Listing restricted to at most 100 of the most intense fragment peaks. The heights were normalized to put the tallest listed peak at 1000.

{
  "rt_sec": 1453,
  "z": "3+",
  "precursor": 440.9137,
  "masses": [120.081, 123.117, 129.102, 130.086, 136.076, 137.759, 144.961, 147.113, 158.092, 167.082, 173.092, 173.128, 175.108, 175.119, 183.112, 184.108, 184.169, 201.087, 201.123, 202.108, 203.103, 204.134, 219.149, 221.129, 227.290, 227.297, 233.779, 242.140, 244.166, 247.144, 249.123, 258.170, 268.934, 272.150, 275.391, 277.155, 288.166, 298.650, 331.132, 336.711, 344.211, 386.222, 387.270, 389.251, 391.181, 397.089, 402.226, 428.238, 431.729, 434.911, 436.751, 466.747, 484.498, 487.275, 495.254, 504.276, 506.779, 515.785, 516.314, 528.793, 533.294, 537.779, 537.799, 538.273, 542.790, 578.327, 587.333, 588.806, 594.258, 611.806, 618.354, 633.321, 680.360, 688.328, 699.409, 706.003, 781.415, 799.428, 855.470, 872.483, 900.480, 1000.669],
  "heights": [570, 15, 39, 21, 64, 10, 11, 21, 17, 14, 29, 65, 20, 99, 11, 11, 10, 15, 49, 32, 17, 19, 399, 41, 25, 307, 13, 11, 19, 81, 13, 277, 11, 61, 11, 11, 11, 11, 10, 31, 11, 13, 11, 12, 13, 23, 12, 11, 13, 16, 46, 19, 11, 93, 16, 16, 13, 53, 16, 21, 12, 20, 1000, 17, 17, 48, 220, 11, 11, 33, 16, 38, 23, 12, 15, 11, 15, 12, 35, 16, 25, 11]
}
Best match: FVTTAEREIVR
Est. probability: 0.99
Lower-ranked matches: n/a
PTMs: none
Molecular formula: C58H97N17O18
Error: -0.4 ppm
Cleavages seen: 8 of 10
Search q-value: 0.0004
Precursor neutral mass: 1319.719 Da
Cleavage: one end was not made by the enzyme
Order taken from the database: A5-E6, I9-V10
Annotation: 120.081 (F immonium); 158.092 (y1-NH3); 173.092 (int. TA); 173.128 (int. VT-CO); 175.108 (int. TT-CO); 175.119 (y1); 183.112 (int. VT-H2O); 201.087 (int. AE); 201.123 (int. VT); 203.103 (int. TT); 219.149 (a2); 247.144 (b2); 336.711 (y5²⁺); 387.270 (y3); 428.238 (y7-NH3²⁺); 434.911 (parent-H2O³⁺); 436.751 (y7²⁺); 487.275 (y8²⁺); 516.314 (y4); 528.793 (y9-H2O²⁺); 537.799 (y9²⁺); 578.327 (y10-H2O²⁺); 587.333 (y10²⁺); 855.470 (y7-NH3)

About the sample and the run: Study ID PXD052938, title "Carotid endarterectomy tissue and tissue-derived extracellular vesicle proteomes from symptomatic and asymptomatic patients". The analysed material came from Homo sapiens. Enzyme: trypsin. Instrument = Orbitrap Exploris 480; fragmentation = HCD.